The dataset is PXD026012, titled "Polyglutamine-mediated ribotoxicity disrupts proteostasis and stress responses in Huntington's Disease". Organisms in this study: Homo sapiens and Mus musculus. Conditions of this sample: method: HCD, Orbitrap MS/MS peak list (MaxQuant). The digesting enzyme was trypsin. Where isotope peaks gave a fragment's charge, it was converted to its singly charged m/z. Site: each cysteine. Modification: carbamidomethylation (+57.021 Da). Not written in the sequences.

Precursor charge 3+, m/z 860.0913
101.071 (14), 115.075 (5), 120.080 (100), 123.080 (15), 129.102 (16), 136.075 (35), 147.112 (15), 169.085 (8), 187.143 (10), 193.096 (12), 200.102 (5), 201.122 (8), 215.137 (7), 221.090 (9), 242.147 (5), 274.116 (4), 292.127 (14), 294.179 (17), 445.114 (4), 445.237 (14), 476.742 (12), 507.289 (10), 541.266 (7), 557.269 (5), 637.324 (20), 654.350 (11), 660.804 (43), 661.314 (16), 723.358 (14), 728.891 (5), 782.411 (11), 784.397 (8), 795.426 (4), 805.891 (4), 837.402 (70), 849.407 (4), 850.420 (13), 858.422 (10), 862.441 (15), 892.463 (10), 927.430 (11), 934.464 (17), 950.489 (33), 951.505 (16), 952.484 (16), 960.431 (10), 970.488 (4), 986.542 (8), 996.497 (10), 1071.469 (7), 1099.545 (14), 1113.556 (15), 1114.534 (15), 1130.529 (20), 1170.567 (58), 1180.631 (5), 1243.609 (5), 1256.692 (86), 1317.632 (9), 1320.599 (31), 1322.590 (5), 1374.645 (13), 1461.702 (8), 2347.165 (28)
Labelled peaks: y1 +K at 147.112 | y2 +F at 294.179 | y4 +NV at 507.289 | y6 +SE at 723.358 | y7 +N at 837.402 | y8 +I at 950.489 | y9 +Y at 1113.556 | y9++ at 557.269 | y10 +G at 1170.567 | y11 +F at 1317.632 | y12 +G at 1374.645 | y13 +S at 1461.702 | b2 +QA at 200.102 | b5 +LNN at 541.266 | b6 +L at 654.350 | b7 +Q at 782.411 | b9 +ST at 970.488 | y1-H2O at 129.102 | b6-NH3 at 637.324 | b9-H2O at 952.484 | b10-H2O at 1099.545 | b12-H2O at 1243.609 | a1 at 101.071 | int. GY-CO at 193.096 | int. GY at 221.090 | int. LQ at 242.147 | int. FSG-H2O at 274.116 | int. FSG at 292.127 | F immonium at 120.080 | Y immonium at 136.075
Hits:
1. QALNNLQSTFSGFGYINSENVFK, probability 0.99
Formula: C116H172N30O37
Precursor mass error: +0.8 ppm
Bonds covered: 16 of 22
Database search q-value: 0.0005
Residues whose order the peaks leave open: Q1-A2, L3-N5, S8-T9, S18-E19, N20-V21